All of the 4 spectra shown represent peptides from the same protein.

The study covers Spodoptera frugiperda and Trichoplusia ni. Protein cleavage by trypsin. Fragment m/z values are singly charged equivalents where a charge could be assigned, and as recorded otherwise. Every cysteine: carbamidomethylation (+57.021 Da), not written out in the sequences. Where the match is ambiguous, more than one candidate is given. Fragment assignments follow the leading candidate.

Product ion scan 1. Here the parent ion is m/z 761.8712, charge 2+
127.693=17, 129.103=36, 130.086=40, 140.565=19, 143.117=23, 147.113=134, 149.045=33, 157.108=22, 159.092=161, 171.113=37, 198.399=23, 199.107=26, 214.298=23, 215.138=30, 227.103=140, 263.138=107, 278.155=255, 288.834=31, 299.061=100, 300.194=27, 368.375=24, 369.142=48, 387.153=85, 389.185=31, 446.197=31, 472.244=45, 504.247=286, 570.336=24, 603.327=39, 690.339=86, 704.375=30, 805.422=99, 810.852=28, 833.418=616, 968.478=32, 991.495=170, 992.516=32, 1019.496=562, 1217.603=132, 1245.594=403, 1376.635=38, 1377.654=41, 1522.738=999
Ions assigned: 147.113 (y1); 278.155 (y2); 504.247 (y4); 603.327 (b5); 704.375 (b6); 833.418 (b7); 1019.496 (b8); 1245.594 (b10); 1376.635 (b11); 129.103 (y1-H2O); 130.086 (y1-NH3); 389.185 (y3-H2O); 805.422 (a7); 1217.603 (a10); 1522.738 (precursor); 143.117 (int VA-CO); 171.113 (int VA); 199.107 (int PE-CO); 227.103 (int PE); 159.092 (Imm-W)
Assignment: RVAFETEWPEMK - 99%

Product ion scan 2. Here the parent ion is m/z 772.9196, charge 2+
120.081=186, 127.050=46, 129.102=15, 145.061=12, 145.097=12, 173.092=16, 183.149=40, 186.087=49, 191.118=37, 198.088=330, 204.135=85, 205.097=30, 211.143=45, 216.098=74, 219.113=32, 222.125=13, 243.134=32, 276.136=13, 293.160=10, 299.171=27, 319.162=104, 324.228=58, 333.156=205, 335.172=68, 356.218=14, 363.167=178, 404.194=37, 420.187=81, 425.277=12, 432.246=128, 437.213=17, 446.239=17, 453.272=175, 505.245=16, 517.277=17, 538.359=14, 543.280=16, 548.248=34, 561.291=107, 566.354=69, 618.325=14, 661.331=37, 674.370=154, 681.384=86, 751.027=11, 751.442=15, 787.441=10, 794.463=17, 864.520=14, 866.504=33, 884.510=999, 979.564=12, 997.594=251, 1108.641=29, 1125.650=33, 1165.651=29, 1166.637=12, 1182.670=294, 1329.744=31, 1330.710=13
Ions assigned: 204.135 (y2); 319.162 (y3); 432.246 (y4); 561.291 (y5); 674.370 (y6); 884.510 (y8); 997.594 (y9); 1125.650 (y10); 1182.670 (y11); 1329.744 (y12); 145.061 (b1); 216.098 (b2); 363.167 (b3); 420.187 (b4); 548.248 (b5); 661.331 (b6); 129.102 (y1-H2O); 543.280 (y5-H2O); 866.504 (y8-H2O); 1165.651 (y11-NH3); 198.088 (b2-H2O); 335.172 (a3); 183.149 (int LP-CO); 186.087 (int GQ); 191.118 (int AF-CO); 205.097 (int FG); 211.143 (int LP); 219.113 (int AF); 243.134 (int LE); 276.136 (int AFG); 299.171 (int GQL); 324.228 (int LPI); 333.156 (int FGQ); 356.218 (int ILE); 404.194 (int AFGQ); 446.239 (int FGQL); 453.272 (int PILE); 566.354 (int PILEI); 681.384 (int PILEID); 120.081 (Imm-F)
Assignment: (carb)-TAFGQLPILEIDGK - 90%

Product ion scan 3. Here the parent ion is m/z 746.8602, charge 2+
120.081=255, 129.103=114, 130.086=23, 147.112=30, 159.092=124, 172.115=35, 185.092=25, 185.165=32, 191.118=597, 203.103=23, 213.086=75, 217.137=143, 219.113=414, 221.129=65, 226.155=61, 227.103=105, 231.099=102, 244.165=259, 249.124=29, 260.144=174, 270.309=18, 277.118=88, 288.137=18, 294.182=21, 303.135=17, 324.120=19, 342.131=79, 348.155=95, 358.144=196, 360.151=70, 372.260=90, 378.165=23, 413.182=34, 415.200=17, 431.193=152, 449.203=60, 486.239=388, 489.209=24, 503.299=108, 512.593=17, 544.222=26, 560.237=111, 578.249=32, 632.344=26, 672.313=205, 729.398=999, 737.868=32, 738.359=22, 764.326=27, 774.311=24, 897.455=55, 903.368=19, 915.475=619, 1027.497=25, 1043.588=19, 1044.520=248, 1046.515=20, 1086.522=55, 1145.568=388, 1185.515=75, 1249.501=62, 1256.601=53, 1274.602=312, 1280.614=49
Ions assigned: 147.112 (y1); 244.165 (y2); 372.260 (y3); 503.299 (y4); 632.344 (y5); 729.398 (y6); 915.475 (y7); 1044.520 (y8); 1145.568 (y9); 1274.602 (y10); 219.113 (b2); 348.155 (b3); 449.203 (b4); 578.249 (b5); 764.326 (b6); 129.103 (y1-H2O); 130.086 (y1-NH3); 226.155 (y2-H2O); 1027.497 (y8-NH3); 1256.601 (y10-H2O); 431.193 (b4-H2O); 560.237 (b5-H2O); 191.118 (a2); 203.103 (int ET-CO); 213.086 (int ET-H2O); 227.103 (int PE); 231.099 (int ET); 249.124 (int FE-CO); 260.144 (int MK); 277.118 (int FE); 358.144 (int PEM); 378.165 (int FET); 413.182 (int EWP); 486.239 (int PEMK); 544.222 (int WPEM); 120.081 (Imm-F); 159.092 (Imm-W)
Assignment: AFETEWPEMKPK - 99%

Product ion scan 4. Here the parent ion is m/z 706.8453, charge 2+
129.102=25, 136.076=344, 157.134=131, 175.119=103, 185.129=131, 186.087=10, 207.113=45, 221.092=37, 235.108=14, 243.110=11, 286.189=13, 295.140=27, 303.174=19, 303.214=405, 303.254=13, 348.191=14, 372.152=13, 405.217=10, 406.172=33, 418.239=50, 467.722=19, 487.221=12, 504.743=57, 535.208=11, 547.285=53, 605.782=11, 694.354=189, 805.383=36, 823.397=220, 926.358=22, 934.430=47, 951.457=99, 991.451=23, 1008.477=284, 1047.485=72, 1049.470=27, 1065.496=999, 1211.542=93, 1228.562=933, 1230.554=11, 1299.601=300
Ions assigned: 175.119 (y1); 303.214 (y2); 418.239 (y3); 547.285 (y4); 694.354 (y5); 823.397 (y6); 951.457 (y7); 1008.477 (y8); 504.743 (y8++); 1065.496 (y9); 1228.562 (y10); 1299.601 (y11); 185.129 (b2); 348.191 (b3); 405.217 (b4); 286.189 (y2-NH3); 805.383 (y6-H2O); 934.430 (y7-NH3); 467.722 (y7-NH3++); 991.451 (y8-NH3); 1047.485 (y9-H2O); 1211.542 (y10-NH3); 605.782 (y10-H2O++); 157.134 (a2); 186.087 (int GQ); 207.113 (int AY-CO); 221.092 (int YG); 235.108 (int AY); 243.110 (int GGQ); 372.152 (int GGQE); 406.172 (int YGGQ); 136.076 (Imm-Y)
Assignment: LAYGGQEFEDKR - 99%

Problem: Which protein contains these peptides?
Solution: glutathione transferase (LOC113497263, A0A7E5VWQ0, Trichoplusia ni).

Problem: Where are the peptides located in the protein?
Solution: LAYGGQEFEDKR (22-33), RVAFETEWPEMK (33-44), AFETEWPEMKPK (35-46), TAFGQLPILEIDGK (47-60).

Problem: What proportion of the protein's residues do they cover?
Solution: That is 39 of 205 residues, so 19%.